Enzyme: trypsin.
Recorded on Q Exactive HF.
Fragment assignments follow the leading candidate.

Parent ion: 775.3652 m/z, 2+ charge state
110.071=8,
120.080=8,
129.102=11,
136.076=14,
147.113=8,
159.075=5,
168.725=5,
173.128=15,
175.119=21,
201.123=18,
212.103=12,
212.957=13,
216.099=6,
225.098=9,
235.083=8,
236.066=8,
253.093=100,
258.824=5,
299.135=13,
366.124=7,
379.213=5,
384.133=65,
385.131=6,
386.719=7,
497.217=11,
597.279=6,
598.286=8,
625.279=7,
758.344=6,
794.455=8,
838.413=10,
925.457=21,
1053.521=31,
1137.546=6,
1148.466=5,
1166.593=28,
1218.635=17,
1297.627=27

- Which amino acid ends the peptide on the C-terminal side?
  That is arginine (R).

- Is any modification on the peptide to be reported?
  No, there is none to report.

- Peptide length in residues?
  Residue count: 13.

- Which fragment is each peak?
  175.119 (y1); 379.213 (y3); 597.279 (y5); 838.413 (y7); 925.457 (y8); 1053.521 (y9); 1166.593 (y10); 1297.627 (y11); 253.093 (b2); 384.133 (b3); 497.217 (b4); 625.279 (b5); 235.083 (b2-18); 366.124 (b3-18); 225.098 (a2); 173.128 (int SL-28); 201.123 (int SL); 216.099 (int QS); 110.071 (imm(H)); 120.080 (imm(F))

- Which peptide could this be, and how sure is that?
  DHMIQSLQSMGFR (prob. 99%)

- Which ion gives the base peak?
  The m/z 253.093 peak is b2, meaning the first 2 residues (DH), charge 1+.

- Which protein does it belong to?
  Kynurenine aminotransferase 1 (KYAT1, A0AAA9TKC4), residues 333 to 345; it is shared, with other genes numbering 1.

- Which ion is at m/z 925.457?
  Identity of m/z 925.457: y8 - the last 8 residues (SLQSMGFR), charge 1+.